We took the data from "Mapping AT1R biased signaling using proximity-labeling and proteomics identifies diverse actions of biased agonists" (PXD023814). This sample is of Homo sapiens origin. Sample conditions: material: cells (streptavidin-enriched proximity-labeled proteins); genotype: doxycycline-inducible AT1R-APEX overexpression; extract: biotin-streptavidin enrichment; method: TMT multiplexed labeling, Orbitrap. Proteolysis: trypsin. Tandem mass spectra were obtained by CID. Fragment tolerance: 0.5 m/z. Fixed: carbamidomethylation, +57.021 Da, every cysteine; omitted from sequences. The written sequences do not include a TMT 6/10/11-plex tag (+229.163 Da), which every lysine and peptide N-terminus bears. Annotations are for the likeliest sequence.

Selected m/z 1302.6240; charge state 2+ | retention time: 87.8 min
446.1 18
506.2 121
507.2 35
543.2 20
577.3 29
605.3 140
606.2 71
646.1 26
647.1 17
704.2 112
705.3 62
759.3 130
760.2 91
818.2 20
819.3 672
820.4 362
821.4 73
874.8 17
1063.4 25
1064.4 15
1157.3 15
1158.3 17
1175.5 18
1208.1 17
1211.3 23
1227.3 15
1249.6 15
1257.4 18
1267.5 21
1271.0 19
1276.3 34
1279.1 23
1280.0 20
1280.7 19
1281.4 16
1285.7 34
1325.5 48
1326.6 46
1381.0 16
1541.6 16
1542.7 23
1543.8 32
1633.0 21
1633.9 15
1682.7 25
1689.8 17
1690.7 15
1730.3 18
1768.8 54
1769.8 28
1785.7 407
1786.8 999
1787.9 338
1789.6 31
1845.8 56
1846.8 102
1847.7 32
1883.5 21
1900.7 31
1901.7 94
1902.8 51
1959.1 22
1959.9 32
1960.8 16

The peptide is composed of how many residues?
20 residues in total.

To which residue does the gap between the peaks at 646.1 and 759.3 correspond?
The separation is 113.2, consistent with leucine or isoleucine (L/I) at residue mass 113.1.

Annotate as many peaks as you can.
446.1  y4
506.2  b2
507.2  b2+i
577.3  a3
605.3  b3
606.2  b3+i
646.1  y6
704.2  b4
705.3  b4+i
759.3  y7
819.3  b5
820.4  b5+i
1063.4  b7
1064.4  b7+i
1325.5  y11
1326.6  y11+i
1768.8  y15-NH3
1769.8  y15-NH3+i
1785.7  y15
1845.8  b13
1900.7  y16

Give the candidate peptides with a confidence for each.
{"IYVVDPFSECCMDISLSPSR": "99%"}